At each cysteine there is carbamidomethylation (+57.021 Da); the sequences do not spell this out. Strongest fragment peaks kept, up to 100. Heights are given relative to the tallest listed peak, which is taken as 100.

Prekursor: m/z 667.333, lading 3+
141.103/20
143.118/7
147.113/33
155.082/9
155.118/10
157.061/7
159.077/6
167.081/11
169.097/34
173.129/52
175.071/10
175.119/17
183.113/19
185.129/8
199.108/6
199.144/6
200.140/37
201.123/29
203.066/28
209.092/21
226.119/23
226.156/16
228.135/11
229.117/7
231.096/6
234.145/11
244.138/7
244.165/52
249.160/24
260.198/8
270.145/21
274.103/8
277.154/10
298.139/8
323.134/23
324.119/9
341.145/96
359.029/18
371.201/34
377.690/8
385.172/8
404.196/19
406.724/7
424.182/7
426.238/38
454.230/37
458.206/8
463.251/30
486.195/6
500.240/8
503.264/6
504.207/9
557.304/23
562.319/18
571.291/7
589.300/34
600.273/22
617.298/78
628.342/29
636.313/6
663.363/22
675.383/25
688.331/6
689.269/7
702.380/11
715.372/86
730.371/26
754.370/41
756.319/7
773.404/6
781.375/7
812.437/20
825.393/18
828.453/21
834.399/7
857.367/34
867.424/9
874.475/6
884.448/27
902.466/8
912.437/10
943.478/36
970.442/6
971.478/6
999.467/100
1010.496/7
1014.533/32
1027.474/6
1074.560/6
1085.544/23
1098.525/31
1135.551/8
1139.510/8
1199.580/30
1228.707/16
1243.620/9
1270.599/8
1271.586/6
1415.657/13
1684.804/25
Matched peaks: no assignments
Top candidate: no reliable match
Neutral mass: 1998.977 Da

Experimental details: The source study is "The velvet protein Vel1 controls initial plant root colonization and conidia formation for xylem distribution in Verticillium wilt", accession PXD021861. Organism(s): Verticillium dahliae JR2. Conditions of this sample: strain: JR2; material: mycelium; medium: potato dextrose medium; time: 72 h growth; extract: GFP-Trap affinity pull-down. The protease used was trypsin. Data acquired on Q Exactive HF. Where isotope peaks gave a fragment's charge, it was converted to its singly charged m/z.